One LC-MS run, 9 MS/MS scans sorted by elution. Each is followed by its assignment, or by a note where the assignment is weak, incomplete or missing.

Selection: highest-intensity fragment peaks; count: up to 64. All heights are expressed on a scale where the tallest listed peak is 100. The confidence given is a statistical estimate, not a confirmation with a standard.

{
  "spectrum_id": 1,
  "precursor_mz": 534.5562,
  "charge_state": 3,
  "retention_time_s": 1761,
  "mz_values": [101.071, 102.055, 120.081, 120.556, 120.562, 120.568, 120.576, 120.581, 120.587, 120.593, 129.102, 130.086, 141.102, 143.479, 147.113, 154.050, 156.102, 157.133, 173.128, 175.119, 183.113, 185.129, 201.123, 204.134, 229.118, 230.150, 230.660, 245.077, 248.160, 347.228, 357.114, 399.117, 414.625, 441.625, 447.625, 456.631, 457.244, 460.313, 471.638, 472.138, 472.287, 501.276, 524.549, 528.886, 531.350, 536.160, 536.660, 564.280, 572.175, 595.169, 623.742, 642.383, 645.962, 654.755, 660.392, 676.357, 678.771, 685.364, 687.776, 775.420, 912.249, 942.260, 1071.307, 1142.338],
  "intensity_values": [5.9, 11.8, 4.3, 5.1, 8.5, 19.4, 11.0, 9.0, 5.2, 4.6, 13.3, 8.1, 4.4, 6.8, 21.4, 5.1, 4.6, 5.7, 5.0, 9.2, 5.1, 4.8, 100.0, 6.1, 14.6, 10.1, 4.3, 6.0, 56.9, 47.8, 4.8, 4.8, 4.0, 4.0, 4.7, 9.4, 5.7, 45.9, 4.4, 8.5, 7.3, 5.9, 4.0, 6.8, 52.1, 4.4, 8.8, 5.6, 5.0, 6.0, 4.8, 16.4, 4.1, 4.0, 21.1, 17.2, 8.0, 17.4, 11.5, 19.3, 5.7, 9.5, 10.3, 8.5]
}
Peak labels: 147.113 (y1), 248.160 (y2), 347.228 (y3), 460.313 (y4), 230.660 (y4 2+), 531.350 (y5), 660.392 (y6), 775.420 (y7), 229.118 (b2), 942.260 (b8), 1071.307 (b9), 1142.338 (b10), 129.102 (y1-H2O), 130.086 (y1-NH3), 230.150 (y2-H2O), 642.383 (y6-H2O), 201.123 (a2), 157.133 (internal-AL-CO), 185.129 (internal-AL), 245.077 (internal-DE), 457.244 (internal-IQSQ), 101.071 (immonium Q), 102.055 (immonium E)
Proposed peptides:
  DIQSQSDDEALVTK + an iron(III) ion in place of three protons (+52.911 Da) (site open) | strong
Protein match: Mitotic chromosome and X-chromosome-associated protein mix-1 (mix-1, Q09591)

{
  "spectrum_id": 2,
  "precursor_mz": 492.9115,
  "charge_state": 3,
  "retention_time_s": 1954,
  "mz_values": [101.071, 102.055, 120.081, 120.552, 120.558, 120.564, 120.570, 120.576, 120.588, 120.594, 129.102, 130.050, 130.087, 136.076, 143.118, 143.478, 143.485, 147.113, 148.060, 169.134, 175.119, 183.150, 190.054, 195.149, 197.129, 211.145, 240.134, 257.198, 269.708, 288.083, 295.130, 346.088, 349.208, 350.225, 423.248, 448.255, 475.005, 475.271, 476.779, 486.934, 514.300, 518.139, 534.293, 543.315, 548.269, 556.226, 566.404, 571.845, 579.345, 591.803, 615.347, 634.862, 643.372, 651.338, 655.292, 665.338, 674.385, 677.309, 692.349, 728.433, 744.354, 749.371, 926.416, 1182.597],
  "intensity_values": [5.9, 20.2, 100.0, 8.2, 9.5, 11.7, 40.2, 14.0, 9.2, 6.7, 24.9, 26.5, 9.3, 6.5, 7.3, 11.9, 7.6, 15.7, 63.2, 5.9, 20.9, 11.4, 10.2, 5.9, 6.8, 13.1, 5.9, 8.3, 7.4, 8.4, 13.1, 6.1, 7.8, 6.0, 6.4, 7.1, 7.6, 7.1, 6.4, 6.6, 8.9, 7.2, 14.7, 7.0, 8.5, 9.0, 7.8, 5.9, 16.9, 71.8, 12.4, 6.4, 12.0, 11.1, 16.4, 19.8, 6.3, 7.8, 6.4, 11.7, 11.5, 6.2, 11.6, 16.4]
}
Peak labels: 148.060 (y1), 295.130 (y2), 257.198 (b2), 129.102 (b2 2+), 566.404 (b5), 476.779 (b8 2+), 534.293 (b9 2+), 1182.597 (b10), 591.803 (b10 2+), 665.338 (b11 2+), 130.050 (y1-H2O), 120.588 (b2-NH3 2+), 183.150 (internal-PI-CO), 211.145 (internal-PI), 288.083 (internal-D[Carbamidomethyl]D), 346.088 (internal-DDD), 518.139 (internal-D[Carbamidomethyl]DDD), 102.055 (immonium E), 120.081 (immonium F)
Proposed peptides:
  KKPIVVD[Carbamidomethyl]DDDFE | very weak
  KKPIVVDD[Carbamidomethyl]DDFE | very weak
  KKPIVVDDD[Carbamidomethyl]DFE | very weak
Too few site-determining ions to place the modification firmly.

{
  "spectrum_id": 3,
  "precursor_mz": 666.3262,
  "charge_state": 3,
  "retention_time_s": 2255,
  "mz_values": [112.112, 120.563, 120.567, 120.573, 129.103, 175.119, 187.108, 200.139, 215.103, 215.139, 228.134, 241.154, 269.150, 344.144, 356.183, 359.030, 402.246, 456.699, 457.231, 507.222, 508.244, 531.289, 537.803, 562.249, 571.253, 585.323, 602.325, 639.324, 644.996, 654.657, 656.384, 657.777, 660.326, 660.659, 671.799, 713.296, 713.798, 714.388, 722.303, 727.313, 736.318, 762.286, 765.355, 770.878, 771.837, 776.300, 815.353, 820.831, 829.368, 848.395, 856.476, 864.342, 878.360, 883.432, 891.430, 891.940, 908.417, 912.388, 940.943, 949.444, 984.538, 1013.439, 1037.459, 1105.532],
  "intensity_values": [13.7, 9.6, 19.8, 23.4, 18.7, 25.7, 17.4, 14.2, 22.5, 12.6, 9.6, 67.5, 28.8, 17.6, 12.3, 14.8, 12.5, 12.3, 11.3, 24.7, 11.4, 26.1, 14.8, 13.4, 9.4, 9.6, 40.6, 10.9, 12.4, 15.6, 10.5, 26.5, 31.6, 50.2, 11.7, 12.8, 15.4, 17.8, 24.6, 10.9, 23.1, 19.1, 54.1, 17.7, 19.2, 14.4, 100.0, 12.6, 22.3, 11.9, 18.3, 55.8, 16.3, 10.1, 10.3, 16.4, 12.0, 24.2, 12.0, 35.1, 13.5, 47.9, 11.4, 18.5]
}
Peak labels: 175.119 (y1), 402.246 (y3), 531.289 (y4), 602.325 (y5), 765.355 (y6), 912.388 (y7), 456.699 (y7 2+), 1013.439 (y8), 507.222 (y8 2+), 571.253 (y9 2+), 770.878 (y13 2+), 891.940 (y15 2+), 215.103 (b2), 344.144 (b3), 457.231 (b4), 585.323 (b5), 856.476 (b8), 984.538 (b9), 848.395 (y7-CH4SO), 949.444 (y8-CH4SO), 562.249 (y9-H2O 2+), 883.432 (y15-NH3 2+), 940.943 (y16-NH3 2+), 187.108 (a2), 644.996 (parent-CH4SO 3+), 660.326 (parent-H2O 3+), 200.139 (internal-NI-CO), 215.139 (internal-TL), 228.134 (internal-NI), 660.659 (parent-H2O 3+ iso1)
Proposed peptides:
  VDELKGTLQTM[Oxidation]M[Dioxidation]AENIR | strong
Modifications: oxidation on M11 and dioxidation on M12
Theoretical neutral mass: 1995.9605 Da
Error: -1.9 ppm
Intensity explained: 47%
Protein match: Chromosome condensation protein dpy-27 (dpy-27, P48996)

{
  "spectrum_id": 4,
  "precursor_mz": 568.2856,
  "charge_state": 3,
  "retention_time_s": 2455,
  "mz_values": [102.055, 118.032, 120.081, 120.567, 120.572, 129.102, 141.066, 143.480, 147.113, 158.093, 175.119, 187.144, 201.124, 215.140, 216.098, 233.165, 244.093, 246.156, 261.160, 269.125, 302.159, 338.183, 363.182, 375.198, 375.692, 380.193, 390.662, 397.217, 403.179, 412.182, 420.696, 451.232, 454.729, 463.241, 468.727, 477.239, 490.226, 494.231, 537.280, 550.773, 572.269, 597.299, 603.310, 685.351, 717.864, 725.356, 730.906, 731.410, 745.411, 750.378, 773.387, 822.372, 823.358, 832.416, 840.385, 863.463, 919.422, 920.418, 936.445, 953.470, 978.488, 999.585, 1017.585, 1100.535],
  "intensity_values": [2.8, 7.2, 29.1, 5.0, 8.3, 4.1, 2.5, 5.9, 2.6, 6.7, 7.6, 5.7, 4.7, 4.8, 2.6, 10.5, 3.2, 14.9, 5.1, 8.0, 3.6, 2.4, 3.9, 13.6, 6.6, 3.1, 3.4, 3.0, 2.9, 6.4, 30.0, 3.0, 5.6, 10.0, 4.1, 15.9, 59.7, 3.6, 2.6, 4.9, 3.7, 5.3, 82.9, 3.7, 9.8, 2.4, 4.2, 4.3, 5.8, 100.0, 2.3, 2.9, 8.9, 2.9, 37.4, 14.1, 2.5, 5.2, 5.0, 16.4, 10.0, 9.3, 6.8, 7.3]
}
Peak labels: 175.119 (y1), 246.156 (y2), 375.198 (y3), 490.226 (y4), 603.310 (y5), 302.159 (y5 2+), 750.378 (y6), 375.692 (y6 2+), 863.463 (y7), 978.488 (y8), 717.864 (y12 2+), 141.066 (b1), 269.125 (b2), 397.217 (b3), 597.299 (b5), 725.356 (b6), 363.182 (b6 2+), 840.385 (b7), 420.696 (b7 2+), 953.470 (b8), 477.239 (b8 2+), 1100.535 (b9), 550.773 (b9 2+), 158.093 (y1-NH3), 773.387 (y13-NH3 2+), 380.193 (b3-NH3), 451.232 (b4-NH3), 822.372 (b7-H2O), 823.358 (b7-NH3), 412.182 (b7-NH3 2+), 936.445 (b8-NH3), 468.727 (b8-NH3 2+), 216.098 (internal-QD-CO), 233.165 (internal-LF-CO), 244.093 (internal-QD), 261.160 (internal-LF), 102.055 (immonium E), 120.081 (immonium F)
Proposed peptides:
  [Delta:H(2)C(2)]-NQKAEQDLFIDEAR | strong
Modifications: an acetaldehyde adduct on the N-terminus
Theoretical neutral mass: 1701.8322 Da
Error: +1.6 ppm
Intensity explained: 81%
Protein match: Condensin complex subunit dpy-26 (dpy-26, G5EGE9)

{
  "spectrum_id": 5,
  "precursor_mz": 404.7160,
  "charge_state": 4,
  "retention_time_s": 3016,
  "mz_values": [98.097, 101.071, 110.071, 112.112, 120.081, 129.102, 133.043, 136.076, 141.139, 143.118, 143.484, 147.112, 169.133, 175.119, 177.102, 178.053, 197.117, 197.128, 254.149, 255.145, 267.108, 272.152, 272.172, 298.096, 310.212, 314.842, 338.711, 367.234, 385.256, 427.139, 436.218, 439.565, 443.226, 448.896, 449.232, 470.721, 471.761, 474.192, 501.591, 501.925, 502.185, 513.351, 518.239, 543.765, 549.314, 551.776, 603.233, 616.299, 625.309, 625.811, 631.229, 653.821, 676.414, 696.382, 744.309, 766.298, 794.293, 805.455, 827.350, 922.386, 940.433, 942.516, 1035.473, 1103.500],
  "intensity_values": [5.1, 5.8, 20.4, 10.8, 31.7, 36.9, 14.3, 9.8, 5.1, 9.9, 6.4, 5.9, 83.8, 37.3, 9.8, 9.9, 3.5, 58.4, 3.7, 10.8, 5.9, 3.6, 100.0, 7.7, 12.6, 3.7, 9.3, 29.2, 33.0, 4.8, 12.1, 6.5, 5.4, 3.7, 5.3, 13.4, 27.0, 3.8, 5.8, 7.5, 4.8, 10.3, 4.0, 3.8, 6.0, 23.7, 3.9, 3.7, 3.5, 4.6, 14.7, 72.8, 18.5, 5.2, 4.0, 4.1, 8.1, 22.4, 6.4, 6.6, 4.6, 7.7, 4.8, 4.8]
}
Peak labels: 175.119 (y1), 272.172 (y2), 385.256 (y3), 513.351 (y4), 676.414 (y5), 338.711 (y5 2+), 805.455 (y6), 942.516 (y7), 471.761 (y7 2+), 314.842 (y7 3+), 551.776 (y8 2+), 625.309 (y9 2+), 653.821 (y10 2+), 436.218 (y10 3+), 197.128 (b2), 310.212 (b3), 367.234 (b4), 940.433 (b8), 470.721 (b8 2+), 1103.500 (b9), 616.299 (b10 2+), 448.896 (b11 3+), 255.145 (y2-NH3), 112.112 (a1), 169.133 (a2), 267.108 (internal-HE), 298.096 (internal-C[Carbamidomethyl]H), 427.139 (internal-C[Carbamidomethyl]HE), 502.185 (internal-GFC[Carbamidomethyl]H), 110.071 (immonium H), 120.081 (immonium F), 133.043 (immonium C(cam)), 136.076 (immonium Y), 449.232 (b11 3+ iso1), 625.811 (y9 2+ iso1)
Proposed peptides:
  [Delta:H(2)C(2)]-IGIGFC[Carbamidomethyl]HEYKLPR | strong
Modifications: an acetaldehyde adduct on the N-terminus and carbamidomethylation on C6
Theoretical neutral mass: 1614.8341 Da
Error: +0.5 ppm
Intensity explained: 78%
Protein match: Chromosome condensation protein dpy-27 (dpy-27, P48996)

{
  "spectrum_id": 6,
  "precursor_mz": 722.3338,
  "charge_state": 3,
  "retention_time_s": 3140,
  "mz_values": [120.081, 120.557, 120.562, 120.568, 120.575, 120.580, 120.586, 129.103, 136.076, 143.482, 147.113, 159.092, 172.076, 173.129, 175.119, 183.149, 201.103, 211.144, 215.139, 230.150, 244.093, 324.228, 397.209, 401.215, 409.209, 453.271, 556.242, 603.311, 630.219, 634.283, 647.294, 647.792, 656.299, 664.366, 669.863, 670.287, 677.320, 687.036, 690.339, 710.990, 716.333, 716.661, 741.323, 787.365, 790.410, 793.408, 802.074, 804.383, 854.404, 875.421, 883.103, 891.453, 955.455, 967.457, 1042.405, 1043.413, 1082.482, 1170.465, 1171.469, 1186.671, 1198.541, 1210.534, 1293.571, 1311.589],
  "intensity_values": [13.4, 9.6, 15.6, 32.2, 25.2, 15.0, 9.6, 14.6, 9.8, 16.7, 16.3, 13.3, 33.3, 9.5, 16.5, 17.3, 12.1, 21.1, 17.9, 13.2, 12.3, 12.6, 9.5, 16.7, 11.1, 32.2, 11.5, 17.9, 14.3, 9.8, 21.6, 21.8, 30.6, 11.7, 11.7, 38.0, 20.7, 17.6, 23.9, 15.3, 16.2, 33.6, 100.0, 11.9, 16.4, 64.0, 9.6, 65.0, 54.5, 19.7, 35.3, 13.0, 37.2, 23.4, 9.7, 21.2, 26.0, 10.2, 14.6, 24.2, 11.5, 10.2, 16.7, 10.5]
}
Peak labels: nothing assigned
Proposed peptides: unassigned

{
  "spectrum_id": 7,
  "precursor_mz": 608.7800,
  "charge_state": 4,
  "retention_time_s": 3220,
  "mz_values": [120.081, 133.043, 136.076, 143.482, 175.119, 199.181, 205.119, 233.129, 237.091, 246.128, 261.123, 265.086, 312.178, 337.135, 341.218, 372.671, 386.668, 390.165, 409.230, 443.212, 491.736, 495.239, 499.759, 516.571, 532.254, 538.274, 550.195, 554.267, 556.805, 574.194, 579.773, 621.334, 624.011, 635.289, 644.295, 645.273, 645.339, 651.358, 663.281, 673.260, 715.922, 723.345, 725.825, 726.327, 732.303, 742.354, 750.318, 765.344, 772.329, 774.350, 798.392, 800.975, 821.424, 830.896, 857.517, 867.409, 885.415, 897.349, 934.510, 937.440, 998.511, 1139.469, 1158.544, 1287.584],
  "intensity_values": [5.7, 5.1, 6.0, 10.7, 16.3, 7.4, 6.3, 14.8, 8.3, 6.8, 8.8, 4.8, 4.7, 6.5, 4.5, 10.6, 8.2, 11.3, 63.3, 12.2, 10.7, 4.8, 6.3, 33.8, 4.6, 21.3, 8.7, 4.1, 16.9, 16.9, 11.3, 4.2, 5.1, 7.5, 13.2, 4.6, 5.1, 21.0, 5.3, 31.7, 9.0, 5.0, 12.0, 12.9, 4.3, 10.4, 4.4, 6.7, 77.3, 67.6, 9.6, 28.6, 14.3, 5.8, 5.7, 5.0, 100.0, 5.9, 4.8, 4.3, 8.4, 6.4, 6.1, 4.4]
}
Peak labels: 175.119 (y1), 312.178 (y2), 409.230 (y3), 205.119 (y3 2+), 538.274 (y4), 651.358 (y5), 798.392 (y6), 998.511 (y8), 499.759 (y8 2+), 1158.544 (y9), 579.773 (y9 2+), 1287.584 (y10), 644.295 (y10 2+), 725.825 (y11 2+), 516.571 (y12 3+), 830.896 (y13 2+), 554.267 (y13 3+), 723.345 (y18 3+), 265.086 (b2), 574.194 (b5), 673.260 (b6), 337.135 (b6 2+), 772.329 (b7), 386.668 (b7 2+), 885.415 (b8), 443.212 (b8 2+), 491.736 (b9 2+), 774.350 (b13 2+), 821.424 (y7-CH4SO), 934.510 (y8-CH4SO), 635.289 (y10-H2O 2+), 867.409 (b8-H2O), 765.344 (b13-H2O 2+), 237.091 (a2), 233.129 (internal-PY-CO), 261.123 (internal-PY), 390.165 (internal-PYE), 550.195 (internal-PYEC[Carbamidomethyl]), 663.281 (internal-PYEC[Carbamidomethyl]I), 750.318 (internal-PYEC[Carbamidomethyl]IS), 133.043 (immonium C(cam)), 136.076 (immonium Y), 726.327 (y11 2+ iso1)
Proposed peptides:
  M[Dioxidation]TDGHVVLPYEC[Carbamidomethyl]ISM[Oxidation]IEPHR | strong
Modifications: dioxidation on M1, carbamidomethylation on C12 and oxidation on M15
Theoretical neutral mass: 2431.0970 Da
Error: -2.5 ppm
Intensity explained: 81%
Protein match: Chromosome condensation protein dpy-27 (dpy-27, P48996)

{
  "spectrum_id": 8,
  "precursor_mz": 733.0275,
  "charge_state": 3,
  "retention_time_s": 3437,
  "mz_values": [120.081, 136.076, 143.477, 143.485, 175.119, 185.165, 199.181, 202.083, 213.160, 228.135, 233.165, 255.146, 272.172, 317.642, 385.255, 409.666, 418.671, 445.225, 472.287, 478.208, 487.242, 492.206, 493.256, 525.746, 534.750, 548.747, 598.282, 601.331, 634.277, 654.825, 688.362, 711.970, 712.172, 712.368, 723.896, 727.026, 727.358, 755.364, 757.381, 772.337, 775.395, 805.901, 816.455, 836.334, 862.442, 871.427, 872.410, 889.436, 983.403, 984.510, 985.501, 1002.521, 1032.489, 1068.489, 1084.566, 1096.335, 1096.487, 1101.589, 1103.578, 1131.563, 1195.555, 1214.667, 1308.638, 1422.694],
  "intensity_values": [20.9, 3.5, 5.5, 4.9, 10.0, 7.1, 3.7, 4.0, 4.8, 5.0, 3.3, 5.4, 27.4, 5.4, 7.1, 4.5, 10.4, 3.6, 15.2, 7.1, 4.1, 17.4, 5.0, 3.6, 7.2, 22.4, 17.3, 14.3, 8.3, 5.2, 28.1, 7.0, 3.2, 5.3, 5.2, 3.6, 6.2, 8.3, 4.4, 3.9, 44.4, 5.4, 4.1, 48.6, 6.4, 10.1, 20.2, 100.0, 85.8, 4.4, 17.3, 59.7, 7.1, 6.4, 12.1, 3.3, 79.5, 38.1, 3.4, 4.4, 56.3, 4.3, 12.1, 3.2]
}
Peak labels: 175.119 (y1), 272.172 (y2), 385.255 (y3), 472.287 (y4), 601.331 (y5), 688.362 (y6), 775.395 (y7), 889.436 (y8), 445.225 (y8 2+), 1002.521 (y9), 1101.589 (y10), 1214.667 (y11), 487.242 (b3), 634.277 (b4), 317.642 (b4 2+), 836.334 (b6), 418.671 (b6 2+), 983.403 (b7), 492.206 (b7 2+), 1096.487 (b8), 548.747 (b8 2+), 1195.555 (b9), 598.282 (b9 2+), 1308.638 (b10), 654.825 (b10 2+), 1422.694 (b11), 755.364 (b12 2+), 255.146 (y2-NH3), 228.135 (y4-NH3 2+), 757.381 (y7-H2O), 871.427 (y8-H2O), 872.410 (y8-NH3), 984.510 (y9-H2O), 985.501 (y9-NH3), 493.256 (y9-NH3 2+), 1084.566 (y10-NH3), 772.337 (b6-CH4SO), 409.666 (b6-H2O 2+), 1032.489 (b8-CH4SO), 1131.563 (b9-CH4SO), 1068.489 (a8), 727.026 (parent-H2O 3+), 727.358 (parent-NH3 3+), 185.165 (internal-IV-CO), 202.083 (internal-NS), 213.160 (internal-IV), 120.081 (immonium F)
Proposed peptides:
  [Carbamidomethyl]-RSWM[Oxidation]SDFIVLNSSESLPR | weak

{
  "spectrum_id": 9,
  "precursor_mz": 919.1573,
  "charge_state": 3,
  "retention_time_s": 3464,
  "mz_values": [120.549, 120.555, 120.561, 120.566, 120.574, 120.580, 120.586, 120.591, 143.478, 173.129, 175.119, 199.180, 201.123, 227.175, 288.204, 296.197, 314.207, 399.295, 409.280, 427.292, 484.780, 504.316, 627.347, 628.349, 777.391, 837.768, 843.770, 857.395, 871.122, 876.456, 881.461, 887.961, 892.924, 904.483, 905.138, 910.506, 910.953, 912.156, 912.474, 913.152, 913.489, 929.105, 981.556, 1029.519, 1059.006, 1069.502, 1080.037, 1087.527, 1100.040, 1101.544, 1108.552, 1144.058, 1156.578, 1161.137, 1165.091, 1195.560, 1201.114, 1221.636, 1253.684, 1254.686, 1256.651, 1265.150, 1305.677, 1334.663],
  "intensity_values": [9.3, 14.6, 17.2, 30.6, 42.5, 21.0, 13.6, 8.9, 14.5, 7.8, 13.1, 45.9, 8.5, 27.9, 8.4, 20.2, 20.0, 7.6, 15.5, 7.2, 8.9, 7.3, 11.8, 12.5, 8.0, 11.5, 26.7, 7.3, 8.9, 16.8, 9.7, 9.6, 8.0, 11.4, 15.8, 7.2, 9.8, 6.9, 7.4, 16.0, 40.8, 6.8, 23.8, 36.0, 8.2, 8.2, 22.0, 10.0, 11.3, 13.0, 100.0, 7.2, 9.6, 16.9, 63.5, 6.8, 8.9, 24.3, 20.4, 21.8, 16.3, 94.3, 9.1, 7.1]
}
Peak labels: 504.316 (y4), 910.506 (y7), 981.556 (y8), 1029.519 (y17 2+), 1080.037 (y18 2+), 1108.552 (y19 2+), 1165.091 (y20 2+), 1221.636 (y21 2+), 1265.150 (y22 2+), 843.770 (y22 3+), 881.461 (y23 3+), 227.175 (b2), 314.207 (b3), 427.292 (b4), 887.961 (b16 2+), 1100.040 (y19-NH3 2+), 1156.578 (y20-NH3 2+), 1256.651 (y22-NH3 2+), 296.197 (b3-H2O), 409.280 (b4-H2O), 199.180 (a2), 399.295 (a4), 913.152 (parent-H2O 3+), 913.489 (parent-NH3 3+), 173.129 (internal-IS-CO), 201.123 (internal-IS)
Proposed peptides:
  IISILGTPTKLENEQDAYSRPLFK with a sodium ion in place of a proton (+21.982 Da); the site is not settled | weak

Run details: Material from Caenorhabditis elegans was analysed. Sample details: treatment: BS3 cross-linking; dose: 0.5 mM BS3; extract: in-gel trypsin digest of cross-linked bands. The proteins had been digested by trypsin. Acquisition instrument: Orbitrap Ascend.